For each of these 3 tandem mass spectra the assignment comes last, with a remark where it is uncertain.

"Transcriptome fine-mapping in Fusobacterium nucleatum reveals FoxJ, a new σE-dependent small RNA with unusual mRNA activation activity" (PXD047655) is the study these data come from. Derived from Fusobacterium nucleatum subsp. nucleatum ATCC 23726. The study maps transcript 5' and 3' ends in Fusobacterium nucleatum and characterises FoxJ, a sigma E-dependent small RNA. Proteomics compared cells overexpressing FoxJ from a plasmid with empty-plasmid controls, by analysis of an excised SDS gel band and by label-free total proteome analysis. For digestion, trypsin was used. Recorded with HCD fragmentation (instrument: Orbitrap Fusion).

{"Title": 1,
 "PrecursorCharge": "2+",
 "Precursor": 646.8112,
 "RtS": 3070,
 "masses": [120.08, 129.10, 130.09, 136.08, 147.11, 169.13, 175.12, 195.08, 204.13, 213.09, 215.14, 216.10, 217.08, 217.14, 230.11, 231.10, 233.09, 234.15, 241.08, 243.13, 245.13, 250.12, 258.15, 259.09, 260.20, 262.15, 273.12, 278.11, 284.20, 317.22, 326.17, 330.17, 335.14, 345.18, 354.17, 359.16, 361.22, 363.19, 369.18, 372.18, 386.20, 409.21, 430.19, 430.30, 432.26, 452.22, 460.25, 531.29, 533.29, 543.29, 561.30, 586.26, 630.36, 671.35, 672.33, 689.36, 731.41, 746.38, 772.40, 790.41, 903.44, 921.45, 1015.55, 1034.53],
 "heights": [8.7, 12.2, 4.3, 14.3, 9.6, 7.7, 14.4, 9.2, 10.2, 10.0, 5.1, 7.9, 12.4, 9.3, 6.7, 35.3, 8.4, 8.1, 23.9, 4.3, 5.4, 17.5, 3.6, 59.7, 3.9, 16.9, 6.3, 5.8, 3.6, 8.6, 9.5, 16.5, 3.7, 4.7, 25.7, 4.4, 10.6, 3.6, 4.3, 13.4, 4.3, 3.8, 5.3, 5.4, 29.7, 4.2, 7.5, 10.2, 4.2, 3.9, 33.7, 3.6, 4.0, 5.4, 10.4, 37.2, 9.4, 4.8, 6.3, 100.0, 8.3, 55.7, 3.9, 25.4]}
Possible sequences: {"EELMTQEAVSR": "very strong"}
Modifications: none; Bonds covered: 9 of 10; Stretches of unproven order: none
Peak labels:
* 175.12 = y1
* 262.15 = y2
* 361.22 = y3
* 432.26 = y4
* 561.30 = y5
* 689.36 = y6
* 790.41 = y7
* 921.45 = y8
* 1034.53 = y9
* 259.09 = b2
* 372.18 = b3
* 245.13 = y2-NH3
* 543.29 = y5-H2O
* 671.35 = y6-H2O
* 672.33 = y6-NH3
* 772.40 = y7-H2O
* 903.44 = y8-H2O
* 452.22 = y8-H2O(2+)
* 241.08 = b2-H2O
* 354.17 = b3-H2O
* 586.26 = b5-H2O
* 231.10 = a2
* 215.14 = int. EL-CO
* 230.11 = int. TQ
* 233.09 = int. MT
* 243.13 = int. EL
* 258.15 = int. AVS
* 359.16 = int. TQE
* 430.19 = int. TQEA

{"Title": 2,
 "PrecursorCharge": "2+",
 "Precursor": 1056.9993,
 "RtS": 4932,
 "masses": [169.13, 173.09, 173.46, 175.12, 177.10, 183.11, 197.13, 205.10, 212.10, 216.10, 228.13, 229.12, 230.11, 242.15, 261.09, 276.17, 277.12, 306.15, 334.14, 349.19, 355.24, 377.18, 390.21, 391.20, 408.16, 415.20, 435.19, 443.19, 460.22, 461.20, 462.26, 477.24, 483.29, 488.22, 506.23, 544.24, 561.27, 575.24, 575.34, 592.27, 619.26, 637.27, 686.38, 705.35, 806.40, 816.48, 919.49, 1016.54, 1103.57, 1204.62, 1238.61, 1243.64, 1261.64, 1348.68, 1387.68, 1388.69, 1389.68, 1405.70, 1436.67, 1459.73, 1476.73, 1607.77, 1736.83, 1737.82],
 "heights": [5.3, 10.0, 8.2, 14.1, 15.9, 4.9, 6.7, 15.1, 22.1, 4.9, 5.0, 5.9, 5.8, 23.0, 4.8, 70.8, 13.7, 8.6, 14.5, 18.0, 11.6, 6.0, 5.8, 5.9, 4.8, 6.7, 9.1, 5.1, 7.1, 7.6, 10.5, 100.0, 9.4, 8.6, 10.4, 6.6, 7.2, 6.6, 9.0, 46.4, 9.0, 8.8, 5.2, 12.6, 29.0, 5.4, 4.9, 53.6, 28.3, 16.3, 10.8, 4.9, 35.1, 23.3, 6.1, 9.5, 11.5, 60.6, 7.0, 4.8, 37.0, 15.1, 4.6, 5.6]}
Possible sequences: {"ATGFEMAGSGTSPITLN[Deamidated]SNTR": "moderate", "ATGFEMAGSGTSPITLNSN[Deamidated]TR": "very weak"}
Positional isomers that this scan does not fully resolve.
Peak labels (best match):
* 175.12 = y1
* 276.17 = y2
* 390.21 = y3
* 477.24 = y4
* 592.27 = y5
* 705.35 = y6
* 806.40 = y7
* 919.49 = y8
* 1016.54 = y9
* 1103.57 = y10
* 1204.62 = y11
* 1261.64 = y12
* 1348.68 = y13
* 1405.70 = y14
* 1476.73 = y15
* 1607.77 = y16
* 1736.83 = y17
* 173.09 = b2
* 230.11 = b3
* 377.18 = b4
* 506.23 = b5
* 637.27 = b6
* 460.22 = y4-NH3
* 575.24 = y5-NH3
* 1243.64 = y12-H2O
* 1387.68 = y14-H2O
* 212.10 = b3-H2O
* 488.22 = b5-H2O
* 619.26 = b6-H2O
* 349.19 = a4
* 177.10 = int. GF-CO
* 205.10 = int. GF
* 216.10 = int. NT
* 229.12 = int. LN[Deamidated]
* 261.09 = int. EM
* 277.12 = int. FE
* 306.15 = int. TGF
* 334.14 = int. GFE
* 408.16 = int. FEM
* 435.19 = int. TGFE
* 1388.69 = y14-H2O isotope
* 1389.68 = y14-H2O 2nd isotope
* 1737.82 = y17 isotope

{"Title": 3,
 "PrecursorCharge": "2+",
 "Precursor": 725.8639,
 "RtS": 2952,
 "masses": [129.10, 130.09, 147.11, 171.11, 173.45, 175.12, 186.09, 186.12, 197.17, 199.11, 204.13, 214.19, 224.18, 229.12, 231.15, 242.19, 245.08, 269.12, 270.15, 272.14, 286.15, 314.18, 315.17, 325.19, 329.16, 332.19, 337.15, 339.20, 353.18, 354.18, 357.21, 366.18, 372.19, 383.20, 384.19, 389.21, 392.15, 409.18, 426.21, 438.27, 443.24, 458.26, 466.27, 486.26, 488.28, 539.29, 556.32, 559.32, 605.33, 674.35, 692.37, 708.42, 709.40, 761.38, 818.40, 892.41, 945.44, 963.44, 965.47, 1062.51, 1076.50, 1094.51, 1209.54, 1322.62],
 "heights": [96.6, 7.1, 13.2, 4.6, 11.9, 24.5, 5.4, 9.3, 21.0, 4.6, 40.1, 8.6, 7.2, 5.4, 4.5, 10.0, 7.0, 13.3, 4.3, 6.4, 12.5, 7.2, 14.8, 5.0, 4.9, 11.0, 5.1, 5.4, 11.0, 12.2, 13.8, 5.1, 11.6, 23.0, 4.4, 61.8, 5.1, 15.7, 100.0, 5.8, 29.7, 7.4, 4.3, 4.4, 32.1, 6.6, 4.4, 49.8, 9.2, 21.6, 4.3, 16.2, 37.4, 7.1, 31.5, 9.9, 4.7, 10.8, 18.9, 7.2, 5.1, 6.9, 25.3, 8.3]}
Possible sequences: {"KIDEFGSN[Deamidated]AVGQGK": "very strong"}
Modifications: deamidation on N8; Bonds covered: 13 of 13; Stretches of unproven order: none
Peak labels:
* 147.11 = y1
* 204.13 = y2
* 332.19 = y3
* 389.21 = y4
* 488.28 = y5
* 559.32 = y6
* 674.35 = y7
* 761.38 = y8
* 818.40 = y9
* 965.47 = y10
* 1094.51 = y11
* 1209.54 = y12
* 1322.62 = y13
* 242.19 = b2
* 357.21 = b3
* 486.26 = b4
* 892.41 = b8
* 963.44 = b9
* 1062.51 = b10
* 129.10 = y1-H2O
* 130.09 = y1-NH3
* 186.12 = y2-H2O
* 314.18 = y3-H2O
* 315.17 = y3-NH3
* 372.19 = y4-NH3
* 1076.50 = y11-H2O
* 224.18 = b2-H2O
* 339.20 = b3-H2O
* 945.44 = b9-H2O
* 214.19 = a2
* 458.26 = a4
* 171.11 = int. AV
* 186.09 = int. GQ
* 229.12 = int. ID
* 245.08 = int. DE
* 392.15 = int. DEF